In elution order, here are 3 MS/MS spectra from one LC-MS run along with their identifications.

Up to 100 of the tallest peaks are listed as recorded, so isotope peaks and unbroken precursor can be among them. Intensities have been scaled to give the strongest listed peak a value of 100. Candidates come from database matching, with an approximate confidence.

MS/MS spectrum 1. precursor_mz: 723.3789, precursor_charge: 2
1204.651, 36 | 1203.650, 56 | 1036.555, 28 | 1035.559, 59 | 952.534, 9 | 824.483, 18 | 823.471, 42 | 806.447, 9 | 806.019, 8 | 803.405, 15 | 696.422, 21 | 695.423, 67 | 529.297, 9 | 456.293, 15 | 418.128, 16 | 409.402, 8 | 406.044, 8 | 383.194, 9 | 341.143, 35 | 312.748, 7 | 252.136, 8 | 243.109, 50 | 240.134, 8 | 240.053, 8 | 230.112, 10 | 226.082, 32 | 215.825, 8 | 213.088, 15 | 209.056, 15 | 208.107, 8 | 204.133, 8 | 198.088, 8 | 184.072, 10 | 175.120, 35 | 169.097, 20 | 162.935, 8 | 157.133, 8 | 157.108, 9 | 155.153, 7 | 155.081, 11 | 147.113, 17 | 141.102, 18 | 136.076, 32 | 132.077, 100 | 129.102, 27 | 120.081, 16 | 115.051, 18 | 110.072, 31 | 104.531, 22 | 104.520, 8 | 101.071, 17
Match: NQPAPDQPAAPLAR
Conf.: strong
Cleavages seen: 5 of 13
Protein match: N-acetylmuramoyl-L-alanine amidase (amiC, A0ABR4RAQ4)
Location: 139-152
Explained peaks: 101.071 -> imm. Q | 157.108 -> y(1)-H2O | 175.120 -> y(1) | 226.082 -> b(2)-NH3 | 240.134 -> internal PAA | 243.109 -> b(2) | 341.143 -> internal PDQ | 456.293 -> y(4) | 695.423 -> y(7) | 696.422 -> y(7) 13C | 806.447 -> y(8)-NH3 | 1035.559 -> y(10) | 1036.555 -> y(10) 13C | 1203.650 -> y(12) | 1204.651 -> y(12) 13C

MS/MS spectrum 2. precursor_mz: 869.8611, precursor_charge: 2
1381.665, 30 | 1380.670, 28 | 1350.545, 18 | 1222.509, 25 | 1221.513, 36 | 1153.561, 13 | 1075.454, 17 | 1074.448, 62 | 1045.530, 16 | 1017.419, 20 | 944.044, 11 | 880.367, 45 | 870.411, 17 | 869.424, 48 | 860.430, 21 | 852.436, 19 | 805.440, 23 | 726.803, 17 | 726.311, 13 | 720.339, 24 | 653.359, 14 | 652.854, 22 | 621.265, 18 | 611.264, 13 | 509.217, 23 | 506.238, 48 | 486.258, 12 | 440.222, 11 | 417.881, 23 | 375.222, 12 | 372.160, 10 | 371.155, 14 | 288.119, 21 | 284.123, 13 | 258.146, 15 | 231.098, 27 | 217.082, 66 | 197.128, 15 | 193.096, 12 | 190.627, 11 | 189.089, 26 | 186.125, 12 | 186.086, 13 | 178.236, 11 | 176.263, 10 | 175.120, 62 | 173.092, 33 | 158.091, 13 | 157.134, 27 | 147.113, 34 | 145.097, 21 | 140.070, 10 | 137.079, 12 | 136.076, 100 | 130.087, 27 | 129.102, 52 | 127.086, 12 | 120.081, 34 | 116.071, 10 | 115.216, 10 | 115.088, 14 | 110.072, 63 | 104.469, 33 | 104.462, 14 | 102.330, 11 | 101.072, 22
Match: SEATEFGHC(cam)VDAMER
Conf.: very strong
Cleavages seen: 11 of 14
Protein match: DNA mismatch repair protein MutL (mutL, Q7WG61)
Location: 163-177
Explained peaks: 110.072 -> imm. H | 120.081 -> imm. F | 145.097 -> internal AT-CO | 158.091 -> y(1)-NH3 | 173.092 -> internal AT | 175.120 -> y(1) | 189.089 -> a(2) | 217.082 -> b(2) | 231.098 -> internal TE | 288.119 -> b(3) | 371.155 -> b(4)-H2O | 506.238 -> y(4) | 509.217 -> y(8) 2+ | 611.264 -> y(10) 2+ | 621.265 -> y(5) | 720.339 -> y(6) | 726.311 -> y(12) 2+ | 880.367 -> y(7) | 1017.419 -> y(8) | 1074.448 -> y(9) | 1075.454 -> y(9) 13C | 1221.513 -> y(10) | 1222.509 -> y(10) 13C | 1350.545 -> y(11)

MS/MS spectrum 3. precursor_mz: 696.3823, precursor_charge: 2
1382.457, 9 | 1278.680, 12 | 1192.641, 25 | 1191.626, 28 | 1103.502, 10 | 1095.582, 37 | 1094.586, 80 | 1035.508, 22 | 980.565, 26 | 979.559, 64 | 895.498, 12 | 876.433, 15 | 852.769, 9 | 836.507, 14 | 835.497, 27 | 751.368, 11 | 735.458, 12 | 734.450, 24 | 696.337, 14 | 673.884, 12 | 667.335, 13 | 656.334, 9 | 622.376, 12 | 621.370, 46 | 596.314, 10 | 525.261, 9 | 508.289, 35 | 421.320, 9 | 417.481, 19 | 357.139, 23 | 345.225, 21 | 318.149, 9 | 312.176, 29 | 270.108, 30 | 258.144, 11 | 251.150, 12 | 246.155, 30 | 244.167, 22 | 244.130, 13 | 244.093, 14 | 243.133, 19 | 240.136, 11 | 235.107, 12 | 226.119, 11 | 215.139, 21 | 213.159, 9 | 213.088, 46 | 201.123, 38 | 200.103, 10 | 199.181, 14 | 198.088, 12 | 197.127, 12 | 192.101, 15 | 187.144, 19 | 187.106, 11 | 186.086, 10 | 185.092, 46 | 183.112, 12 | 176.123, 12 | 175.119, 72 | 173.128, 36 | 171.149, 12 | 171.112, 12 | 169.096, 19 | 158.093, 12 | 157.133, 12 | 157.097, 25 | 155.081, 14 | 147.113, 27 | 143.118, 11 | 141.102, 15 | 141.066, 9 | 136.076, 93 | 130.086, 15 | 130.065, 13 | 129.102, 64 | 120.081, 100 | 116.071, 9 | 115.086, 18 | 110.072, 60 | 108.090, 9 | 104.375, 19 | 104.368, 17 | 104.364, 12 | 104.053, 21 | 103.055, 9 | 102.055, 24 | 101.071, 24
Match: ISPDGSTLLYVAR
Conf.: very strong
Cleavages seen: 11 of 12
Protein match: Tol-Pal system protein TolB (tolB, Q7WFN4)
Location: 349-361
Explained peaks: 136.076 -> imm. Y | 158.093 -> y(1)-NH3 | 173.128 -> a(2) | 175.119 -> y(1) | 176.123 -> y(1) 13C | 183.112 -> b(2)-H2O | 201.123 -> b(2) | 246.155 -> y(2) | 270.108 -> internal PDG | 345.225 -> y(3) | 357.139 -> internal SPDG | 508.289 -> y(4) | 596.314 -> y(11) 2+ | 621.370 -> y(5) | 622.376 -> y(5) 13C | 734.450 -> y(6) | 735.458 -> y(6) 13C | 835.497 -> y(7) | 836.507 -> y(7) 13C | 979.559 -> y(9) | 980.565 -> y(9) 13C | 1094.586 -> y(10) | 1095.582 -> y(10) 13C | 1191.626 -> y(11) | 1278.680 -> y(12)

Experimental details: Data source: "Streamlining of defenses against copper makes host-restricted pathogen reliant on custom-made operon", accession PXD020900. The sample originates from Bordetella bronchiseptica. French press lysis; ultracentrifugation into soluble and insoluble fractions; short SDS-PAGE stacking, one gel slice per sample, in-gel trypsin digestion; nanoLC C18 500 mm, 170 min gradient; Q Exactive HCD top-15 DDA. Conditions of this sample: material: cells; medium: Stainer-Scholte medium. Proteolysis: trypsin. Instrument | Q Exactive.